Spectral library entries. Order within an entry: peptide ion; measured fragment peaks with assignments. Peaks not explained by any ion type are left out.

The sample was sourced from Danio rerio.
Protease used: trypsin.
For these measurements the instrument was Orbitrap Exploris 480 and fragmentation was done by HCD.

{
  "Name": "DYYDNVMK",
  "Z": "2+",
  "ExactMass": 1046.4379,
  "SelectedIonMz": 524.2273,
  "mass_to_charge": [129.102, 130.086, 136.076, 147.113, 186.126, 214.121, 230.077, 251.103, 261.086, 278.156, 279.098, 329.145, 377.224, 393.141, 491.266, 492.211, 606.290, 769.355],
  "relInt": [14, 6, 56, 11, 4, 3, 9, 100, 3, 14, 11, 7, 6, 14, 7, 8, 21, 42],
  "ann": ["y(1)-H2O", "y(1)-NH3", "Y immonium", "y(1)", "int NV-CO", "int NV", "int DN", "a(2)", "b(2)-H2O", "y(2)", "b(2)", "int DNV", "y(3)", "int YDN", "y(4)", "int YDNV", "y(5)", "y(6)"]
}
Chance of being right: 99%

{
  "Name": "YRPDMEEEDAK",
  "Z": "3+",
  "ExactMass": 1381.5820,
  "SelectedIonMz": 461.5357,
  "mass_to_charge": [129.102, 130.087, 136.076, 147.113, 200.140, 201.124, 213.088, 218.150, 241.082, 245.076, 259.094, 266.630, 303.146, 320.172, 333.178, 356.108, 369.189, 374.119, 444.208, 532.252, 573.253, 591.263, 635.299, 663.293, 702.295, 720.304, 764.338, 792.334, 921.373],
  "relInt": [39, 16, 15, 45, 6, 22, 11, 40, 8, 3, 3, 6, 26, 12, 12, 6, 3, 2, 9, 100, 11, 30, 3, 34, 14, 19, 6, 14, 3],
  "ann": ["y(1)-H2O", "y(1)-NH3", "Y immonium", "y(1)", "y(2)-H2O", "y(2)-NH3", "int PD", "y(2)", "int EE-H2O", "int ED", "int EE", "b(4)++", "b(2)-NH3", "b(2)", "y(3)", "int EED-H2O", "int RPD", "int EED", "y(4)-H2O", "b(4)", "y(5)-H2O", "y(5)", "a(5)", "b(5)", "y(6)-H2O", "y(6)", "a(6)", "b(6)", "b(7)"]
}
Chance of being right: 99%

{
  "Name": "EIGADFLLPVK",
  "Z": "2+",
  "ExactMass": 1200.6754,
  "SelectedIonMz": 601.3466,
  "mass_to_charge": [120.081, 129.066, 147.113, 169.134, 197.128, 199.181, 215.139, 225.124, 227.176, 243.134, 244.093, 282.146, 343.235, 357.175, 456.319, 468.210, 569.403, 716.474, 831.500, 902.531, 959.553],
  "relInt": [19, 12, 22, 10, 38, 47, 100, 23, 51, 46, 18, 15, 82, 10, 15, 26, 16, 21, 25, 10, 54],
  "ann": ["F immonium", "int GA", "y(1)", "int PV-CO", "int PV", "int LL-CO", "a(2)", "b(2)-H2O", "int LL", "b(2)", "int GAD", "b(3)-H2O", "y(3)", "int IGAD", "y(4)", "b(5)-H2O", "y(5)", "y(6)", "y(7)", "y(8)", "y(9)"]
}
Chance of being right: 99%

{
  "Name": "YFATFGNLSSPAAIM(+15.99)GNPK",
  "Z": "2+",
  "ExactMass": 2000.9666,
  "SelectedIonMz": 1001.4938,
  "mass_to_charge": [120.081, 136.076, 173.093, 221.129, 226.156, 244.166, 249.126, 283.144, 302.151, 311.139, 319.141, 320.160, 382.178, 415.230, 420.187, 465.211, 483.226, 498.270, 562.270, 611.349, 612.277, 675.349, 746.394, 850.477, 914.480, 1024.542, 1088.544, 1201.634, 1308.700, 1372.697, 1455.755, 1519.762],
  "relInt": [20, 43, 11, 21, 11, 27, 12, 80, 34, 93, 11, 15, 56, 25, 12, 32, 20, 29, 45, 16, 12, 33, 14, 45, 100, 81, 100, 34, 50, 45, 18, 20],
  "ann": ["F immonium", "Y immonium", "int AT", "int TF-CO", "y(2)-H2O", "y(2)", "int TF", "a(2)", "int FAT-H2O", "b(2)", "int FGN", "int FAT", "b(3)", "y(4)", "int TFGN", "b(4)-H2O", "b(4)", "y(5)-CH4SO", "y(5)", "y(6)-CH4SO", "b(5)-H2O", "y(6)", "y(7)", "y(9)-CH4SO", "y(9)", "y(11)-CH4SO", "y(11)", "y(12)", "y(14)-CH4SO", "y(14)", "y(15)-CH4SO", "y(15)"]
}
Chance of being right: 99%